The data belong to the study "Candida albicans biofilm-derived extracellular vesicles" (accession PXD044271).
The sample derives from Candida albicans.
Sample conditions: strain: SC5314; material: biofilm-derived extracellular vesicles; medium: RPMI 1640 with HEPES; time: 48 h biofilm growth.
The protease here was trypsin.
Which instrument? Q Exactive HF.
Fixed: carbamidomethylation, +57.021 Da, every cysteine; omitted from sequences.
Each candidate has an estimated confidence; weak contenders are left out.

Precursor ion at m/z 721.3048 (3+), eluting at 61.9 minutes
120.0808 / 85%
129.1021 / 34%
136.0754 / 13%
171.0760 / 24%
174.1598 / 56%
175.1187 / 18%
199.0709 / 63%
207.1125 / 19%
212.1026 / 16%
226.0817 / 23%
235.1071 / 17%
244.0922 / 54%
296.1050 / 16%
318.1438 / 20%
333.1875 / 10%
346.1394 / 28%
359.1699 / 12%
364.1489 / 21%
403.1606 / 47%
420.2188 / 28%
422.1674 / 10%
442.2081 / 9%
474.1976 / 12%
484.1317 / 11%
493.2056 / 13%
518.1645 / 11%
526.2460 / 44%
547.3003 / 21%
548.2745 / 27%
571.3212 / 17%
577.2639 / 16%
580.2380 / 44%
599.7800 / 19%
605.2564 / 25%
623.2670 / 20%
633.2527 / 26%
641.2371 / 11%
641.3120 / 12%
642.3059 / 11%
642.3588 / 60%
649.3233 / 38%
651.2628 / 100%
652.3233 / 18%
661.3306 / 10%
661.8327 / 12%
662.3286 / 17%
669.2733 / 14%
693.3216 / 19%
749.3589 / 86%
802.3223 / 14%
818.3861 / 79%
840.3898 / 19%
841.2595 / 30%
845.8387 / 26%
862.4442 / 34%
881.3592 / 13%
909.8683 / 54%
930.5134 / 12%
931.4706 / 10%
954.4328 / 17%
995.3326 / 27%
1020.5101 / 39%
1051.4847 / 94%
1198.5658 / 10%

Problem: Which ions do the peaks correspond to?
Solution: 749.3589 (y6), 120.0808 (Imm-F), 1020.5101 (y9), 862.4442 (y7), 841.2595 (b6), 995.3326 (b8), 547.3003 (y4), 175.1187 (y1), 652.3233 (y12-18(2+)), 662.3286 (y5), 296.1050 (a2), 136.0754 (Imm-Y), 661.8327 (y12(2+) 13C), 359.1699 (int. PGFG), 518.1645 (int. CNQD), 484.1317 (b3), 661.3306 (y12(2+))

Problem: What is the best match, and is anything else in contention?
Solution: CYCNQDPGFGTISDCLVR, probability 99%

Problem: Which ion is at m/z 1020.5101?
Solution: The identity of the m/z 1020.5101 peak is y9: the last 9 residues (GTISDCLVR), charge 1+.